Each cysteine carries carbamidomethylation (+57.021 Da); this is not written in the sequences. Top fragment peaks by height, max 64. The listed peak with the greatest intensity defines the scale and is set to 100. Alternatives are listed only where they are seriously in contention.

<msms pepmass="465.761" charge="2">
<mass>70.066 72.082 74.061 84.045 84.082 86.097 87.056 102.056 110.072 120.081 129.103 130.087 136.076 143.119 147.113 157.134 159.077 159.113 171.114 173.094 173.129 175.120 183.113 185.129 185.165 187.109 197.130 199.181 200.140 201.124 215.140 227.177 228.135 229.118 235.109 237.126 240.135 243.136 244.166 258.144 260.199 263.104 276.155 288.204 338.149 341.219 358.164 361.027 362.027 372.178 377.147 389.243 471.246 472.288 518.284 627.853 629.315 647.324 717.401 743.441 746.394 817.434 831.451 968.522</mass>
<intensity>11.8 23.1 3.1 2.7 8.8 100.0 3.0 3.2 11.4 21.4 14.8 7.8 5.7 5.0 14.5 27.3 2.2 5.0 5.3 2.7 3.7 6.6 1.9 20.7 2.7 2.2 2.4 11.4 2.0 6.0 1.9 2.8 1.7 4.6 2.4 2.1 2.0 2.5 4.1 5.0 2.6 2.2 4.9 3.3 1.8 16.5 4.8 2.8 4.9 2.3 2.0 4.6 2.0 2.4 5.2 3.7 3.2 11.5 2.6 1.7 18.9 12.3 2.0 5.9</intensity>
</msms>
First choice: LAVEELEK
Reliability: confident
Runners-up: none
Modifications: none | Molecular formula: C41H71N9O15 | Theoretical neutral mass: 929.5070 Da | Explained intensity: 66% | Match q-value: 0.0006 | Taxon: Sordaria macrospora | Measured neutral mass: 929.507 Da
Fragment assignments: 72.082 V immonium, 84.045 E-H2O immonium, 84.082 K-NH3 immonium, 86.097 L/I immonium, 102.056 E immonium, 129.103 y1-H2O+, 130.087 y1-NH3+, 143.119 internal AV-CO, 147.113 y1+, 157.134 a2+, 171.114 internal AV, 185.129 b2+, 201.124 internal VE-CO, 215.140 internal EL-CO, 229.118 internal VE, 243.136 internal EL, 258.144 y2-H2O+, 276.155 y2+, 358.164 internal VEE, 372.178 internal EEL, 389.243 y3+, 471.246 internal VEEL, 518.284 y4+, 629.315 y5-H2O+, 647.324 y5+, 746.394 y6+, 817.434 y7+

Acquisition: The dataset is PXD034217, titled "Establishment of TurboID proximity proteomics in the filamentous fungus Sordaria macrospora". The sample comes from Sordaria macrospora. Sample details: material: mycelium; medium: Sordaria Westergaard's medium with 50 nM biotin and 40 mg/L arginine; time: 4 days growth; treatment: biotin boost 10 µM, 30 min; extract: biotin affinity purification (Strep-Tactin). Digestion protease: trypsin. The instrument was Q Exactive HF. The peak lists were processed by MaxQuant, which moves fragments of known charge to their 1+ m/z.